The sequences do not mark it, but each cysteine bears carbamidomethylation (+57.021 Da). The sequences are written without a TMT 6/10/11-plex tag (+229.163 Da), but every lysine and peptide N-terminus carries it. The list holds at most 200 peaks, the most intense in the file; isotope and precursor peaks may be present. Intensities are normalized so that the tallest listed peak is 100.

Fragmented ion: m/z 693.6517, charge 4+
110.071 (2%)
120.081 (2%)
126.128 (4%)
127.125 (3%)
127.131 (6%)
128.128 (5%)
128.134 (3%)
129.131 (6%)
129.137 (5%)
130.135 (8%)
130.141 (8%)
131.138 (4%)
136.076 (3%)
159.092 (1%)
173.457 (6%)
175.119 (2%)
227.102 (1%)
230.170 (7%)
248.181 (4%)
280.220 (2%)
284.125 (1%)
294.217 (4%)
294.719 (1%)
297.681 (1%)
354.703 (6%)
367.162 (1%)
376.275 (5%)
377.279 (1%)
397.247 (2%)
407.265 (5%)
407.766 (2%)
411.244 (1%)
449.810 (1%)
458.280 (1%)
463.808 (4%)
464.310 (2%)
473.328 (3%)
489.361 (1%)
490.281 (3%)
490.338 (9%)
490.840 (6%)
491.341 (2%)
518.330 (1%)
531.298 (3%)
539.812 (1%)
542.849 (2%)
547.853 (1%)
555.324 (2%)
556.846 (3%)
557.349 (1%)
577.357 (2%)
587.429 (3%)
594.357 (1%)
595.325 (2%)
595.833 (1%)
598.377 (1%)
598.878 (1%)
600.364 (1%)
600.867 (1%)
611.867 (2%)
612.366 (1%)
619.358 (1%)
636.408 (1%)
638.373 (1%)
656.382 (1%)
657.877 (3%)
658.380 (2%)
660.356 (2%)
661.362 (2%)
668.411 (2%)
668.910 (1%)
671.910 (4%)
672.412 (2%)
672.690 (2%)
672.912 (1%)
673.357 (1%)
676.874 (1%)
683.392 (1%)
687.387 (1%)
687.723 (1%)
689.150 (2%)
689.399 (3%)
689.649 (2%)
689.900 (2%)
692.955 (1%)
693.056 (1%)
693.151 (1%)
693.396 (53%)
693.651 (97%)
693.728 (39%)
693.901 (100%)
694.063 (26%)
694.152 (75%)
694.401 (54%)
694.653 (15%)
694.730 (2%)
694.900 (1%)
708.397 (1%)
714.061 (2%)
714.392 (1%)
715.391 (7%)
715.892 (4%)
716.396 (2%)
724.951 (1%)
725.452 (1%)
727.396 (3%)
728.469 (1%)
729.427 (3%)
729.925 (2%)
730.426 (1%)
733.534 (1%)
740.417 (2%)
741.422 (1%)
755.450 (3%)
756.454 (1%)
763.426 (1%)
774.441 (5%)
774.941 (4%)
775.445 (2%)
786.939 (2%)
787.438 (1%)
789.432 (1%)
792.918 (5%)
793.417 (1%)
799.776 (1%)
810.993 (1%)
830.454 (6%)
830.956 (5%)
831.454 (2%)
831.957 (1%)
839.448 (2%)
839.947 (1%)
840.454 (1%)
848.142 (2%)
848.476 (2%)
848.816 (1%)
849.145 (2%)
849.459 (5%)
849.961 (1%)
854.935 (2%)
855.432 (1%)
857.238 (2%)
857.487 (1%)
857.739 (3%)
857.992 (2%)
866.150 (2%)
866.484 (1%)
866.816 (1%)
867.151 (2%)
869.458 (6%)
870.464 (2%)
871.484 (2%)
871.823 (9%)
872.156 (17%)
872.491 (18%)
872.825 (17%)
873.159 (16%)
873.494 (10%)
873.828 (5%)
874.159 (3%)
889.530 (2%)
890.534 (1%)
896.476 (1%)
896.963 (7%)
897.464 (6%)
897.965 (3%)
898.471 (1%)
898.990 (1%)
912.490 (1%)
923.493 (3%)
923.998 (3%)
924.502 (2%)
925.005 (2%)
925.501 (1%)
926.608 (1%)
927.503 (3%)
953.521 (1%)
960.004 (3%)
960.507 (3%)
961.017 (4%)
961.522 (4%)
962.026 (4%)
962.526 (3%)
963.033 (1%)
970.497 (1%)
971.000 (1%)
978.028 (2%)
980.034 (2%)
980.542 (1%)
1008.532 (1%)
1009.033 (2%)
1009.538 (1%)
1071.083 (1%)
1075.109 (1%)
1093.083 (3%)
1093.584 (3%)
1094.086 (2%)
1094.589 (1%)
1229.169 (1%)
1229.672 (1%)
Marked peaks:
y1 376.275
y2 733.534
y4²⁺ 490.338
y5²⁺ 547.853
y6²⁺ 598.377
y7²⁺ 671.910
y8²⁺ 729.427
y9²⁺ 786.939
y10²⁺ 830.454
y11²⁺ 923.493
y12²⁺ 980.034
y14²⁺ 1093.083
b1 587.429
b1²⁺ 294.217
b3²⁺ 407.265
b4 926.608
b4²⁺ 463.808
b5²⁺ 556.846
b6²⁺ 600.364
b7²⁺ 657.877
b8²⁺ 715.391
b10²⁺ 839.448
b11²⁺ 896.963
b12²⁺ 970.497
parent-H2O⁴⁺ 689.150
parent-NH3⁴⁺ 689.399
parent⁴⁺ 693.651
immonium F 120.081
immonium W 159.092
intact tag 230.170
reporter ion 126.128
reporter ion 127.125
reporter ion 127.131
reporter ion 128.128
reporter ion 128.134
reporter ion 129.131
reporter ion 129.137
reporter ion 130.135
reporter ion 130.141
reporter ion 131.138
b1²⁺ M+1 294.719
y1 M+1 377.279
b3²⁺ M+1 407.766
b4²⁺ M+1 464.310
y4²⁺ M+1 490.840
y4²⁺ M+2 491.341
b5²⁺ M+1 557.349
y6²⁺ M+1 598.878
b6²⁺ M+1 600.867
b7²⁺ M+1 658.380
y7²⁺ M+1 672.412
y7²⁺ M+2 672.912
parent-NH3⁴⁺ M+1 689.649
parent-NH3⁴⁺ M+2 689.900
parent⁴⁺ M+1 693.901
parent⁴⁺ M+2 694.152
parent⁴⁺ M+3 694.401
b8²⁺ M+1 715.892
b8²⁺ M+2 716.396
y8²⁺ M+1 729.925
y8²⁺ M+2 730.426
y9²⁺ M+1 787.438
y10²⁺ M+1 830.956
y10²⁺ M+2 831.454
y10²⁺ M+3 831.957
b10²⁺ M+1 839.947
b10²⁺ M+2 840.454
b11²⁺ M+1 897.464
b11²⁺ M+2 897.965
b11²⁺ M+3 898.471
y11²⁺ M+1 923.998
y11²⁺ M+2 924.502
y11²⁺ M+3 925.005
b12²⁺ M+1 971.000
y12²⁺ M+1 980.542
y14²⁺ M+1 1093.584
y14²⁺ M+2 1094.086
y14²⁺ M+3 1094.589
Likeliest peptide: KPELWSDDFTDFVKK, 99%
Modifications: only the fixed ones; Precursor mass error: +2.2 ppm; Bonds covered: 13 of 14; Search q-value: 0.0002

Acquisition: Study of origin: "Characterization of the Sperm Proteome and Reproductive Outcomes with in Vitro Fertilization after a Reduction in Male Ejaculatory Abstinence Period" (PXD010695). Derived from Homo sapiens. Experimental condition: material: sperm from semen; clinical group: normal. The proteins underwent trypsin digestion. Which instrument and fragmentation? Orbitrap Fusion and HCD.